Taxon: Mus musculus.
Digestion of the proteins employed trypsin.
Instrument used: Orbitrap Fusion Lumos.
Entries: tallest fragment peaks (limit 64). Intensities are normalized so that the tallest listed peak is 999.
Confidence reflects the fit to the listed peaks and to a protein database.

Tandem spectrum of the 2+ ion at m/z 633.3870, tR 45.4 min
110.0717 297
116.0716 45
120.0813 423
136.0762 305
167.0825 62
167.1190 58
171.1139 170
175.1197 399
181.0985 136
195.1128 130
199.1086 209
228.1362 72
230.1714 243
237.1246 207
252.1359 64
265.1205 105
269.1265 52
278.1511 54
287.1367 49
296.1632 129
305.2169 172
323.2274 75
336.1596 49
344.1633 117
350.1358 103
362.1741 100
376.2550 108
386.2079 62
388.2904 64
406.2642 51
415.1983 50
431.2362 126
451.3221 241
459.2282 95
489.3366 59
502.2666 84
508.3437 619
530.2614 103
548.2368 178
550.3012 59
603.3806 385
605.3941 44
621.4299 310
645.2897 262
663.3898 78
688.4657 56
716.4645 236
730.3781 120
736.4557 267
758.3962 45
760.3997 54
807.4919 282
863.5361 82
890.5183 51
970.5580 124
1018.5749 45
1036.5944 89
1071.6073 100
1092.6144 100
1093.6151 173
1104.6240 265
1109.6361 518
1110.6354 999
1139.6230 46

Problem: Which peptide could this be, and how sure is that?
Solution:
- [+304.2071]-ALNIFVER: high

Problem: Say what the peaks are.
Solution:
175.12,y1
550.30,y4
663.39,y5
890.52,y7
376.26,b1
489.34,b2
603.38,b3
716.46,b4
863.54,b5
287.14,y2-NH3
386.21,y3-NH3
760.40,y6-NH3
120.08,immonium F
305.22,tag ion

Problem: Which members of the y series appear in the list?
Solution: y1, y4, y5 and y7.

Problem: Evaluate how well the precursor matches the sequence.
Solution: A theoretical m/z of 633.3805 puts the error at +10.3 ppm.

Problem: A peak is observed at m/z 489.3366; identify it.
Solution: The peak at m/z 489.3366 is assigned to b2, which represents the first 2 residues (AL), charge 1+.